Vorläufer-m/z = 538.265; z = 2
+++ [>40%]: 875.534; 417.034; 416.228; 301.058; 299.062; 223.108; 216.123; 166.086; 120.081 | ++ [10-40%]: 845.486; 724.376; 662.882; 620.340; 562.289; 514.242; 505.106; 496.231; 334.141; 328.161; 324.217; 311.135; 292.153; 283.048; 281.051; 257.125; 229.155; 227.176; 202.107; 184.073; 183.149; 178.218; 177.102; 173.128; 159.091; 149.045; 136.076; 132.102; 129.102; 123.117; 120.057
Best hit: QQAWPLEGF
Chance of being right: 99%
Could also be: -
Calculated mass: 1074.5134 Da
Matched intensity: 32%
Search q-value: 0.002
Source protein: Tetratricopeptide repeat protein 17 (TTC17, Q96AE7)
Organism: Homo sapiens
Neutral mass: 1074.515 Da
Order taken from the database: P5-L6
Peak labels:
120.081 → imm(F)
159.091 → imm(W)
166.086 → y1
223.108 → y2
257.125 → b2
311.135 → b3-NH3
328.161 → b3
334.141 → y3-H2O
496.231 → b4-H2O
514.242 → b4
562.289 → y5
724.376 → b6

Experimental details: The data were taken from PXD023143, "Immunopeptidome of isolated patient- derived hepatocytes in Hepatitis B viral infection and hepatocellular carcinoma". This sample is of Homo sapiens origin. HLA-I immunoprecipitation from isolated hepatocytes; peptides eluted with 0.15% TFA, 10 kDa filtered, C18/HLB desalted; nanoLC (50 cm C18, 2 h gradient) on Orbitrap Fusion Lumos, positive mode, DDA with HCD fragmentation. Take into account that no protease digestion was applied to these peptides. Data were collected with HCD fragmentation on Orbitrap Fusion Lumos.